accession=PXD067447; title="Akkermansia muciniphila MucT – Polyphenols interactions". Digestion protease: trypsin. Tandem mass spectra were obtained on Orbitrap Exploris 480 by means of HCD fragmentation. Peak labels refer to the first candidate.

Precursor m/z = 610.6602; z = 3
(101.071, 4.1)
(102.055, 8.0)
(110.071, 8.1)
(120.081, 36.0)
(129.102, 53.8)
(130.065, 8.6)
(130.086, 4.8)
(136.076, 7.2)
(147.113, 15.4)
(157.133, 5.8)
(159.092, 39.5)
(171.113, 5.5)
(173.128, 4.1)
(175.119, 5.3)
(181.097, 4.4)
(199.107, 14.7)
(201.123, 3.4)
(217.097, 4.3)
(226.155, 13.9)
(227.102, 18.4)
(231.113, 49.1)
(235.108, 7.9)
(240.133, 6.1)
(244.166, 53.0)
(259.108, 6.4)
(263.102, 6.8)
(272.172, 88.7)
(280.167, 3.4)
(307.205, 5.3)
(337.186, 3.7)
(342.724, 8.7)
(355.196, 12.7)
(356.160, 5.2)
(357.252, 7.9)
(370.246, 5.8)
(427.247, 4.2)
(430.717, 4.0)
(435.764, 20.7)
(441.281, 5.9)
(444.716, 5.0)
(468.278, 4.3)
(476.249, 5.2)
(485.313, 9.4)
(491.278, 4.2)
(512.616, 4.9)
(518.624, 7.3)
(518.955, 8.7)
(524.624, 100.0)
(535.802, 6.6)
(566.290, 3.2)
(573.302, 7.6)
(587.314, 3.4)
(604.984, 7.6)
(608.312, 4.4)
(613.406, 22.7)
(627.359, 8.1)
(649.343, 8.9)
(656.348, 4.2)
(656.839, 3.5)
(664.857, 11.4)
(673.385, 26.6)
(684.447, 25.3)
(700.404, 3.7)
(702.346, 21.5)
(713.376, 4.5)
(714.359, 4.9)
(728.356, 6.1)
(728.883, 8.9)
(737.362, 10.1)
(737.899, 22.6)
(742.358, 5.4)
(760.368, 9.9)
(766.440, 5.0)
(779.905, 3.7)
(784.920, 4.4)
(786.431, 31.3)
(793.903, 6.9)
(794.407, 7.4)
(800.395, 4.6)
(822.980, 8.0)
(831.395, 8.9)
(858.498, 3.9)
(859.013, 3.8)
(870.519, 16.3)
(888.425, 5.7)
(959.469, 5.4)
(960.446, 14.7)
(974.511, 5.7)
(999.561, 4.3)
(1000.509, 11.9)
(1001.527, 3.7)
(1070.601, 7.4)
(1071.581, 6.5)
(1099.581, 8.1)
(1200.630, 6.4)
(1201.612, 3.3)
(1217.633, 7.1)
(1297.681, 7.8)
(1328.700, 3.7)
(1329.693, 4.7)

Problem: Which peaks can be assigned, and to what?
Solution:
mz,ion
147.113,y1
244.166,y2
357.252,y3
485.313,y4
613.406,y5
307.205,y5^2
684.447,y6
342.724,y6^2
870.519,y7
435.764,y7^2
999.561,y8
1070.601,y9
535.802,y9^2
673.385,y11^2
737.899,y12^2
786.431,y13^2
524.624,y13^3
259.108,b2
356.160,b3
760.368,b6
831.395,b7
960.446,b8
737.362,b12^2
793.903,b13^2
129.102,y1-18
130.086,y1-17
226.155,y2-18
468.278,y4-17
427.247,y7-17^2
491.278,y8-18^2
1200.630,y10-17
742.358,b6-18
728.356,b12-18^2
231.113,a2
604.984,precursor-17^3
199.107,internal-PE-28
227.102,internal-PE
337.186,internal-PEK-18
355.196,internal-PEK
370.246,internal-KQL
441.281,internal-AKQL
476.249,internal-EKFA
573.302,internal-PEKFA
702.346,internal-PEKFAE
101.071,imm Q
102.055,imm E
120.081,imm F
159.092,imm W
794.407,b13^2 M+1

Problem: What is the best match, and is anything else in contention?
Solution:
- (pyro)-QFPEKFAEWAKQLPK (confidence 0.99)